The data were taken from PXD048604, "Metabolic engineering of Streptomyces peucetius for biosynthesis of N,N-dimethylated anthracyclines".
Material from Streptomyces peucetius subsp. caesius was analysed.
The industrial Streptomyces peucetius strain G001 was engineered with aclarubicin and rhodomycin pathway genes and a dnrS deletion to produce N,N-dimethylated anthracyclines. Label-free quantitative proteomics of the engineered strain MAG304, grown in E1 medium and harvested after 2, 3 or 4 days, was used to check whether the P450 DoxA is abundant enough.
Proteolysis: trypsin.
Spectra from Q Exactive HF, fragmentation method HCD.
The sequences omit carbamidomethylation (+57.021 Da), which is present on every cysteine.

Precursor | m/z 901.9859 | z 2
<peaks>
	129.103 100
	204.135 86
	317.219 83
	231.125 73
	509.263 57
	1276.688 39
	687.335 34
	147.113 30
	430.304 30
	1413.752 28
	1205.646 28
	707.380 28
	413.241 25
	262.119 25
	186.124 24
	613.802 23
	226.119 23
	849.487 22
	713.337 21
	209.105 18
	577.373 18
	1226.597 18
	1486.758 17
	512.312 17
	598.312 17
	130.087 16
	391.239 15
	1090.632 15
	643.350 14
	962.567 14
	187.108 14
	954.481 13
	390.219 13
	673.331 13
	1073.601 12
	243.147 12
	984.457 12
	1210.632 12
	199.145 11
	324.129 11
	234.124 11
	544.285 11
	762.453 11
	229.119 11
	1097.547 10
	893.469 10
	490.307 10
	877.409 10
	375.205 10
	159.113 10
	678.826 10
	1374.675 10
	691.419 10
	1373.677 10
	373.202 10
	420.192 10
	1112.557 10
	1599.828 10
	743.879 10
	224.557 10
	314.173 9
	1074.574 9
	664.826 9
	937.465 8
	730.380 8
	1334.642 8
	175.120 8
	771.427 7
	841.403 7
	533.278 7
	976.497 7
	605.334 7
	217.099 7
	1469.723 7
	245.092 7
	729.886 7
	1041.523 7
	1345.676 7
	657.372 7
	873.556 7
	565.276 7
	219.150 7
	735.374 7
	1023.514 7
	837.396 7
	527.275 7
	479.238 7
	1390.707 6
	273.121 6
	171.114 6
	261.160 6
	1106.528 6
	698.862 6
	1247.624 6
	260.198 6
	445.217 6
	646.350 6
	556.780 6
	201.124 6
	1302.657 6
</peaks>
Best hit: FNKHADQLSANFLLGK 0.99
Modifications: none
Theoretical neutral mass: 1801.9475 Da
Share of listed intensity explained: 70%
Precursor neutral mass: 1801.957 Da
Residues whose order the peaks leave open: F1-N2
Peaks accounted for: 129.103: y1-H2O, 204.135: y2, 317.219: y3, 509.263: b4-H2O, 1276.688: y12, 687.335: b12 2+, 147.113: y1, 430.304: y4, 1413.752: y13, 1205.646: y11, 707.380: y13 2+, 262.119: b2, 186.124: y2-H2O, 613.802: b11 2+, 849.487: y8, 713.337: b6, 209.105: internal HA, 577.373: y5, 1226.597: b11, 1486.758: b13, 598.312: b5, 130.087: y1-NH3, 1090.632: y10, 962.567: y9, 187.108: y2-NH3, 954.481: b8, 390.219: b3, 1073.601: y10-NH3, 243.147: internal NK, 324.129: internal HAD, 234.124: a2, 762.453: y7, 893.469: prec-NH3 2+, 375.205: internal NFL, 678.826: b12-NH3 2+, 1374.675: b12 M+1, 691.419: y6, 1373.677: b12, 420.192: internal SANF, 1112.557: b10, 1599.828: b14, 743.879: b13 2+, 937.465: b8-NH3, 771.427: y14 2+, 841.403: b7, 1469.723: b13-NH3, 245.092: b2-NH3, 1041.523: b9, 1345.676: a12, 735.374: b13-NH3 2+, 1023.514: b9-H2O, 527.275: b4, 273.121: internal SAN, 171.114: internal LG, 261.160: internal FL, 698.862: y13-NH3 2+, 556.780: b10 2+, 201.124: internal LS